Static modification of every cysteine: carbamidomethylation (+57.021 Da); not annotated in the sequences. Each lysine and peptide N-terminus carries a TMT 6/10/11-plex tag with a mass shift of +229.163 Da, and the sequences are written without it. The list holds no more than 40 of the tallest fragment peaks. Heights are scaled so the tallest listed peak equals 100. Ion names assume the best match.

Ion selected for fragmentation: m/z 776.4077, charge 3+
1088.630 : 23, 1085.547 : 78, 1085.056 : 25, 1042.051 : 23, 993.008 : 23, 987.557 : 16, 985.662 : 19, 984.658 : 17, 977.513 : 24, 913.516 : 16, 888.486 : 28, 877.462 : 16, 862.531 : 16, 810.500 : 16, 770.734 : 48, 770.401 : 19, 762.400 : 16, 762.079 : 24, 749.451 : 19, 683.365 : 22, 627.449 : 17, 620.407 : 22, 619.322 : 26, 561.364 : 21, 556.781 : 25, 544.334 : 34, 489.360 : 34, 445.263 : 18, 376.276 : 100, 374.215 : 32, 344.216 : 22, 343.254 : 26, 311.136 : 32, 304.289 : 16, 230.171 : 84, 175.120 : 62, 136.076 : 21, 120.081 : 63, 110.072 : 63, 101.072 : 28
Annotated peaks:
ion	m/z
imm(Q)	101.07
imm(F)	120.08
y1	175.12
whole tag	230.17
b1	344.22
y3	374.22
b2	445.26
b3	544.33
p-H2O+++	770.40
p-NH3+++	770.73
b6	888.49
b7	987.56
Best candidate: NTVLCAVVEQFLQAEQAR plus a sodium ion in place of a proton (+21.982 Da), site not determined 40%

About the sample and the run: Taxon: Rattus norvegicus. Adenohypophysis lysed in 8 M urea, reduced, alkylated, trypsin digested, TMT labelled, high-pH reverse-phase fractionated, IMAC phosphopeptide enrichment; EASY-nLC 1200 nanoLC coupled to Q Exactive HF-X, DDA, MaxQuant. Experimental condition: material: adenohypophysis; multiplexed conditions: negative control and GnRH (gonadorelin) treated. The peptides result from digestion with trypsin. Tandem mass spectra were obtained by HCD.